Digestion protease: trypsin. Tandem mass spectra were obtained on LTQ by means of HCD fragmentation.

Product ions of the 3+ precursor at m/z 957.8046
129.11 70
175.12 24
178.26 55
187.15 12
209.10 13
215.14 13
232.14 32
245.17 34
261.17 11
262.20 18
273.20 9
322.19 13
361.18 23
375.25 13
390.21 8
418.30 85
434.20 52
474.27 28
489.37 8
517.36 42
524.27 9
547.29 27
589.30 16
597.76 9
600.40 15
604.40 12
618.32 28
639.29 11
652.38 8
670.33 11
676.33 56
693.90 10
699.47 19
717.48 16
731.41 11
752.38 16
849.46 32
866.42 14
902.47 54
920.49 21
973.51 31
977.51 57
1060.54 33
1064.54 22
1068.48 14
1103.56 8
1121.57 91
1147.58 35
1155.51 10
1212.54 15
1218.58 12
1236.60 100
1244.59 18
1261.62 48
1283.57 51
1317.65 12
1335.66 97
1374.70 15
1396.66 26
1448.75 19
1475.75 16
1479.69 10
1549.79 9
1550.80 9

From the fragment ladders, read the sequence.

The precursor appears at m/z 957.8046 with charge 3+; its neutral mass is 2870.392 Da.

With water plus a proton (19.018) as the starting point, the y ladder from the C-terminus reads:
y1 175.12: +156.10 = R
y ion 434.20: +259.08 = a gap that fits C(+57.02) + V, or M + Q (order open)
y ion 547.29: +113.09 = L/I
y ion 618.32: +71.03 = A
y ion 731.41: +113.09 = L/I
y ion 902.47: +171.06 = a gap that fits G + N (order open)
y ion 973.51: +71.04 = A
y ion 1060.54: +87.03 = S
y ion 1147.58: +87.04 = S
y ion 1261.62: +114.04 = N
y ion 1374.70: +113.08 = L/I
y ion 1475.75: +101.05 = T
Step from the last y ion to MH+: 1395.65 = a gap that this step does not resolve

b series, N-terminal end first, starting from the mass of a proton (1.007):
b2 209.10: +208.09 = a gap that fits A + H (order open)
b3 322.19: +113.09 = L/I
b ion 524.27: +202.08 = a gap that fits A + M, or T + T (order open)
b ion 639.29: +115.02 = D
b ion 752.38: +113.09 = L/I
b ion 866.42: +114.04 = N
b ion 1068.48: +202.06 = a gap that fits A + M, or D + S (order open)
b ion 1155.51: +87.03 = S
b ion 1212.54: +57.03 = G
b ion 1283.57: +71.03 = A
b ion 1396.66: +113.09 = L/I

Combined: [gap 208.09]L[gap 202.08]DLN[gap 202.06]SGALTLNSSA[gap 171.06]LAL[gap 259.08]R. These steps give only the mass of each gap. L = Leu or Ile.

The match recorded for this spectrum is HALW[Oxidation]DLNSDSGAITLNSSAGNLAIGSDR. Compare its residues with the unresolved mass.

The gap of 208.09 is HA, calculated 208.096.
The gap of 202.08 is W[Oxidation], calculated 202.074.
The gap of 202.06 is SD, calculated 202.059.
The gap of 171.06 is GN, calculated 171.064.
The gap of 259.08 is GSD, calculated 259.080.
Its calculated mass is 2870.379 Da, and the precursor gives 2870.392.

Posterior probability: 90%
What each peak is:
y1: 175.12
b2: 209.10
b3: 322.19
y4: 434.20
b4: 524.27
y5: 547.29
b11-H2O++: 597.76
y6: 618.32
b5: 639.29
y7: 731.41
b6: 752.38
b7: 866.42
y9: 902.47
y10: 973.51
y11: 1060.54
b9: 1068.48
y12: 1147.58
b10: 1155.51
b11: 1212.54
y13-NH3: 1244.59
y13: 1261.62
b12: 1283.57
y14: 1374.70
b13: 1396.66
y15: 1475.75
b14-H2O: 1479.69